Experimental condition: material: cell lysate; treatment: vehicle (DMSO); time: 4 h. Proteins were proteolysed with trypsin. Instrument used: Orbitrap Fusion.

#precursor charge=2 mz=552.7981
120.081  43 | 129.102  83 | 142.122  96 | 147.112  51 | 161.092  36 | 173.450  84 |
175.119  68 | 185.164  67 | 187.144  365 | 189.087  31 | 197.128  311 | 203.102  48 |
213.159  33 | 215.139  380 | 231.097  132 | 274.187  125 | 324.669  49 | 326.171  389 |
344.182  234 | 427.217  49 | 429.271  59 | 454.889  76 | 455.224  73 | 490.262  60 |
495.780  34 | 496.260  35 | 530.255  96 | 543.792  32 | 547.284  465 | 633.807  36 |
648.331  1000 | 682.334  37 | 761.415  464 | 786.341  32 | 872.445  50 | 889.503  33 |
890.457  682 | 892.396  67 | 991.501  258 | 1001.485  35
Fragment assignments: 175.119 (y1) | 274.187 (y2) | 490.262 (y4) | 547.284 (y5) | 648.331 (y6) | 324.669 (y6^2) | 761.415 (y7) | 890.457 (y8) | 991.501 (y9) | 496.260 (y9^2) | 215.139 (b2) | 344.182 (b3) | 530.255 (y5-17) | 872.445 (y8-18) | 197.128 (b2-18) | 326.171 (b3-18) | 187.144 (a2) | 543.792 (p-18^2) | 203.102 (internal-TE-28) | 231.097 (internal-TE)
Candidates, best first:
* ITEITGSEVR (prob. 99%)
Modified residues: none
Molecular formula: C46H81N13O18
Calculated mass: 1103.5823 Da
Explained intensity: 83%
Backbone bonds with an ion: 8 of 9
From protein: ATP-dependent 6-phosphofructokinase (pfkA, C0CVS5)
Taxon: [Clostridium] asparagiforme
Precursor neutral mass: 1103.582 Da